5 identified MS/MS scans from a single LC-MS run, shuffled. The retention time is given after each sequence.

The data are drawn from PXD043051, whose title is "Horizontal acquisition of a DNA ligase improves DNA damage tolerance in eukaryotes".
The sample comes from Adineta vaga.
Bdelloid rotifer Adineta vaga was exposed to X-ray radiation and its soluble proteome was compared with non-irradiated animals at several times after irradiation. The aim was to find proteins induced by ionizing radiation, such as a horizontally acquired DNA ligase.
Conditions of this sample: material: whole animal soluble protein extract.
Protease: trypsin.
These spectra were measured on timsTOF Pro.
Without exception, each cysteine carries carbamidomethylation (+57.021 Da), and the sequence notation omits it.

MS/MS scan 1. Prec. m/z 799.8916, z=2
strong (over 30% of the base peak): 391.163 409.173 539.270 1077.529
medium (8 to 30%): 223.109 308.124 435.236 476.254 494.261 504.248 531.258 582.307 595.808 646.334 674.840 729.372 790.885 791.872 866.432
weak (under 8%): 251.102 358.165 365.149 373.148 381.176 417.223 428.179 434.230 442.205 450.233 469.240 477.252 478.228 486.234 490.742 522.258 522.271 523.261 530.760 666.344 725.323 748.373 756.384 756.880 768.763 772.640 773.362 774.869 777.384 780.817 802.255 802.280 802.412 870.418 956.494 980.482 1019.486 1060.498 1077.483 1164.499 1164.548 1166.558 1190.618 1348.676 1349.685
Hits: {"SYGTIPNHFFPYR": "99%"}
Explained peaks:
y3: 435.24
y4: 582.31
y5: 729.37
y6: 866.43
y7: 980.48
y7^2: 490.74
y8: 1077.53
y8^2: 539.27
y9: 1190.62
y9^2: 595.81
y10^2: 646.33
y11: 1348.68
y11^2: 674.84
y12^2: 756.38
b2: 251.10
b3: 308.12
b4: 409.17
b5: 522.26
b8: 870.42
b10: 1164.55
y3-18: 417.22
y8-17: 1060.50
y8-17^2: 530.76
b4-18: 391.16
b5-18: 504.25
a2: 223.11
a4: 381.18
a5: 494.26
precursor-18^2: 790.89
y12^2 iso1: 756.88
y11 iso1: 1349.69
tR = 53.0 min

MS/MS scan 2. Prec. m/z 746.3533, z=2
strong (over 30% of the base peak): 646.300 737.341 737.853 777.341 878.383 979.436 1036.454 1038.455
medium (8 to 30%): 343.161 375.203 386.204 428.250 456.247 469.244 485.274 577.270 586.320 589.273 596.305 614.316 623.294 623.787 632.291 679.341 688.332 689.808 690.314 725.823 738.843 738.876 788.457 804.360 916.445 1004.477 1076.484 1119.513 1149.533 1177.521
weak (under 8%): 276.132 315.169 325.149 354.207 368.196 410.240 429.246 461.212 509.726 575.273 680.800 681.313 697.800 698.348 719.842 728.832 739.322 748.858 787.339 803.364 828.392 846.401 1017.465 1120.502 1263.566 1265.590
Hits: {"LN(+0.98)GGLGTTMGCQGPK": "98%"}
Explained peaks:
y4: 429.25
y5: 589.27
y6: 646.30
y7: 777.34
y8: 878.38
y9: 979.44
y10: 1036.45
y11: 1149.53
y11^2: 575.27
y13: 1263.57
y13^2: 632.29
y14^2: 689.81
b4: 343.16
b5: 456.25
b7: 614.32
b9: 846.40
y10-18^2: 509.73
y13-18^2: 623.29
y13-17^2: 623.79
y14-18^2: 680.80
b4-18: 325.15
b7-18: 596.31
b8-17: 698.35
b9-18: 828.39
a5: 428.25
a7: 586.32
precursor-18^2: 737.34
y14^2 iso1: 690.31
tR = 35.4 min

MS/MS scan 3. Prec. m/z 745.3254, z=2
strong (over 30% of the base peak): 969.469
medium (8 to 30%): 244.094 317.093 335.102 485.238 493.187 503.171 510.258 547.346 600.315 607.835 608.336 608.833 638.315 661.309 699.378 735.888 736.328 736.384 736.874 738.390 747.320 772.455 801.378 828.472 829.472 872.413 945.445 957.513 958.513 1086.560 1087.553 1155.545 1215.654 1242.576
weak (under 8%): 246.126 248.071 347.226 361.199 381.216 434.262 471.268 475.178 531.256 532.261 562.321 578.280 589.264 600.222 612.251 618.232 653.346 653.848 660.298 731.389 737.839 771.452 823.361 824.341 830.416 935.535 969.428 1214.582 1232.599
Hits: {"SCSWPAYQEYAK": "99%"}
Explained peaks:
y3: 381.22
y4: 510.26
y5: 638.32
y6: 801.38
y7: 872.41
y8: 969.47
y8^2: 485.24
y9: 1155.55
y9^2: 578.28
y10: 1242.58
b2: 248.07
b3: 335.10
b5: 618.23
b3-18: 317.09
b4-18: 503.17
b5-18: 600.22
precursor-18^2: 736.33
int PAYQE: 589.26
tR = 47.7 min

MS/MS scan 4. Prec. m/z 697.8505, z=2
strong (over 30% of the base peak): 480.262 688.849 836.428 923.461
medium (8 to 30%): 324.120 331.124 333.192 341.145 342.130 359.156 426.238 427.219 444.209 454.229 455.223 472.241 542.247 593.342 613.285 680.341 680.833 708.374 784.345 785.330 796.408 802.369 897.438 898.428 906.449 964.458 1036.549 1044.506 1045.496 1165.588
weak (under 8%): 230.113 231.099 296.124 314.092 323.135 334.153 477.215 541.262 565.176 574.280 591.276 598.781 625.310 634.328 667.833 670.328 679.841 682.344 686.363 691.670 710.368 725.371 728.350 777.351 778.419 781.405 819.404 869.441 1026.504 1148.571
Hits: {"QTQ(+0.98)ISQDIFWK": "99%"}
Explained peaks:
y2: 333.19
y3: 480.26
y4: 593.34
y5: 708.37
y6: 836.43
y7: 923.46
y8: 1036.55
y9: 1165.59
b2: 230.11
b3: 359.16
b4: 472.24
b7: 802.37
y6-17: 819.40
y7-17: 906.45
y9-17: 1148.57
y10-17^2: 625.31
b3-18: 341.15
b3-17: 342.13
b4-18: 454.23
b5-18: 541.26
b5-17: 542.25
b7-18: 784.35
b7-17: 785.33
b8-18: 897.44
b8-17: 898.43
b9-18: 1044.51
b9-17: 1045.50
precursor-18^2: 688.85
int TQ(+0.98): 231.10
int SQD: 331.12
int FW: 334.15
int ISQD: 444.21
tR = 59.8 min

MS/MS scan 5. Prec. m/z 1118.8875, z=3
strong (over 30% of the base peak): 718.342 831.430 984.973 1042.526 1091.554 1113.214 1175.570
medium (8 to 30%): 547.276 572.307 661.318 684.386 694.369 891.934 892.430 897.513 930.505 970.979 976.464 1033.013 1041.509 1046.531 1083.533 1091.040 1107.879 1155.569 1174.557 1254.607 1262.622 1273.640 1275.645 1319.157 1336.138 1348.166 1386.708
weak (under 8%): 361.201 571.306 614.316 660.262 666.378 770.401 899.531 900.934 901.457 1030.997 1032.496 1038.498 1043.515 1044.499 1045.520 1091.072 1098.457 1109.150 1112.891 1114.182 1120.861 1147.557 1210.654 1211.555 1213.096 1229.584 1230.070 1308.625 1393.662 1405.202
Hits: {"LLNETIGRPESSEQNNWLVEDVIGNWWR": "99%"}
Explained peaks:
y2: 361.20
y3: 547.28
y4: 661.32
y5: 718.34
y6: 831.43
y7: 930.51
y8: 1045.52
y9: 1174.56
y10: 1273.64
y11: 1386.71
y14^2: 900.93
y20^2: 1229.58
y22^2: 1336.14
b5: 571.31
b6: 684.39
b8: 897.51
b11: 1210.65
b16^2: 891.93
b17^2: 984.97
b18^2: 1041.51
b19^2: 1091.04
b20^2: 1155.57
b21^2: 1213.10
b22^2: 1262.62
b23^2: 1319.16
y14-17^2: 892.43
b6-18: 666.38
b17-17^2: 976.46
b18-18^2: 1032.50
b18-17^2: 1033.01
precursor-18^3: 1112.89
precursor-17^3: 1113.21
tR = 95.2 min